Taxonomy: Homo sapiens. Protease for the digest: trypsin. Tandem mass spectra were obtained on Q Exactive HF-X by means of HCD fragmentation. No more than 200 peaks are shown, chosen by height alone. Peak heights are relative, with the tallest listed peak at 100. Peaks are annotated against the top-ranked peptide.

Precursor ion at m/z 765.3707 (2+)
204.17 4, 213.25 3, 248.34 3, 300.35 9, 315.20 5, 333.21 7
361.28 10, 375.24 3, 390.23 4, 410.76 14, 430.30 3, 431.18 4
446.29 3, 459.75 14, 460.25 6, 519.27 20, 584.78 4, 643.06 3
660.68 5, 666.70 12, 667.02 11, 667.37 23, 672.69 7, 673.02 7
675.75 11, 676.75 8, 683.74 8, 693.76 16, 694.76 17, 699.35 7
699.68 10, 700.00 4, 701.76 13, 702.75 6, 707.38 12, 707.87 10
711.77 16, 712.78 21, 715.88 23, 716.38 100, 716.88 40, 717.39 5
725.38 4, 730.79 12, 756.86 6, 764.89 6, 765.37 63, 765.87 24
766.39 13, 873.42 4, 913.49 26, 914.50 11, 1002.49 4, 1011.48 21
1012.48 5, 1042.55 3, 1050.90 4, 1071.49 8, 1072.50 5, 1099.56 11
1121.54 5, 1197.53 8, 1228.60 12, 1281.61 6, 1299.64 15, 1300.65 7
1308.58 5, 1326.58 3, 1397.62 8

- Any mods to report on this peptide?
  Yes, the following: a SILAC label on K1, phosphorylation on S10 and a SILAC label on K13.

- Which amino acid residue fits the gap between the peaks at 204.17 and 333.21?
  Measured gap 129.04 versus residue mass 129.04: a match to glutamate (E).

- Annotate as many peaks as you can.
  204.17: b2
315.20: b3-H2O
333.21: b3
361.28: y3
390.23: b4
430.30: y4-H3PO4
519.27: b5
584.78: b11-H3PO4++
716.38: precursor-H3PO4++
716.88: precursor-H3PO4++ isotope
717.39: precursor-H3PO4++ 2nd isotope
756.86: precursor-NH3++
765.37: precursor++
765.87: precursor++ isotope
873.42: b8
913.49: y8-H3PO4
914.50: y8-H3PO4 isotope
1002.49: b9
1011.48: y8
1012.48: y8 isotope
1042.55: y9-H3PO4
1071.49: b10-H3PO4
1072.50: b10-H3PO4 isotope
1099.56: y10-H3PO4
1197.53: y10
1228.60: y11-H3PO4
1281.61: b12-H3PO4
1299.64: y12-H3PO4
1300.65: y12-H3PO4 isotope
1308.58: y11-H2O
1326.58: y11
1397.62: y12

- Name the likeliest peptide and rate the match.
  * K[Label:2H(4)]AEGEPQEES[Phospho]PLK[Label:2H(4)] - 99%

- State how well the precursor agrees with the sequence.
  The deviation from the calculated m/z of 765.3704 is +0.4 ppm.

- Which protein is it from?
  Bcl-2-associated transcription factor 1 (BCLAF1, Q9NYF8), residues 168 to 180.

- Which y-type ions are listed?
  y3, y8, y10, y11 and y12.

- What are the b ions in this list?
  b2, b3, b4, b5, b8 and b9.